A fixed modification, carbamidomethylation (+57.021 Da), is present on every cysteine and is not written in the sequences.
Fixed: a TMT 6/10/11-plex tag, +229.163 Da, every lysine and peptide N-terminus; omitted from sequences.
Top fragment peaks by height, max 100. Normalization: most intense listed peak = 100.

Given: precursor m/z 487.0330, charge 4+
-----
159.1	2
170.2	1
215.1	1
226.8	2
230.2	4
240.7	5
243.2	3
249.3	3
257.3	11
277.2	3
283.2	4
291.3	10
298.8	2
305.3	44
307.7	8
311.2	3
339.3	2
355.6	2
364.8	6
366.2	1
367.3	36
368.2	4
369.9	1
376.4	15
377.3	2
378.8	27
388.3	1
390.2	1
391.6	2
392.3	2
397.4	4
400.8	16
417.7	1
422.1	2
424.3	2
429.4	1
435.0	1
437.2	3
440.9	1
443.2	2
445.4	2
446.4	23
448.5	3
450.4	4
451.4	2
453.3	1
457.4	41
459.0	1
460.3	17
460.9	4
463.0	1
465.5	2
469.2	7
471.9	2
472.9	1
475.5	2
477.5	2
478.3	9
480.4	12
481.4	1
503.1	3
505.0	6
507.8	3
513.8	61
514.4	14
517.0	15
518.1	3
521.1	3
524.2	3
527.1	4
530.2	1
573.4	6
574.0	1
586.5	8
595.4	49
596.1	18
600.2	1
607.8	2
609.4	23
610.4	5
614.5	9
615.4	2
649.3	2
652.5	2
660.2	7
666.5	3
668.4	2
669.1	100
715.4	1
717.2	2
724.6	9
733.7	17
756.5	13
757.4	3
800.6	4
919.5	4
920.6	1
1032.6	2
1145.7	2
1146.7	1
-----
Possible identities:
#1 HLEFYLLWTHK 99%
PTMs: only the fixed ones | Theoretical neutral mass: 1944.1027 Da | Precursor error: +0.1 ppm | Explained intensity: 74% | Organism: Homo sapiens | Precursor neutral mass: 1944.103 Da
Assigned peaks:
257.3 → y2^2+
305.3 → b3^2+ or y5^3+
307.7 → y3^2+
339.3 → a1
367.3 → b1
368.2 → b1 13C
376.4 → y1
377.3 → y1 13C
378.8 → b4^2+
400.8 → y4^2+
446.4 → y8^3+
457.4 → y5^2+
460.3 → b5^2+
480.4 → b2
481.4 → b2 13C
513.8 → y6^2+
517.0 → b6^2+
573.4 → b7^2+
595.4 → y7^2+
609.4 → b3
610.4 → b3 13C
614.5 → y3
615.4 → y3 13C
666.5 → b8^2+
669.1 → y8^2+
717.2 → b9^2+
724.6 → y9-H2O^2+
733.7 → y9^2+
756.5 → b4
757.4 → b4 13C
800.6 → y4
919.5 → b5
920.6 → b5 13C
1145.7 → b7
1146.7 → b7 13C

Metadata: Material from Homo sapiens was analysed. Sample conditions: run type: fraction series; strain: Jurkat; material: cells; health: T-cell acute lymphoblastic leukemia cell line; time: 4 hours; tmt channels: vehicle (DMSO) x3, ALV1 1 µM, ALV2 1 µM; fraction: 16. Enzyme: trypsin. Mass spectrometer: Orbitrap Fusion Lumos. Fragmentation method: CID. MS2 resolution: low (0.5 m/z tolerance).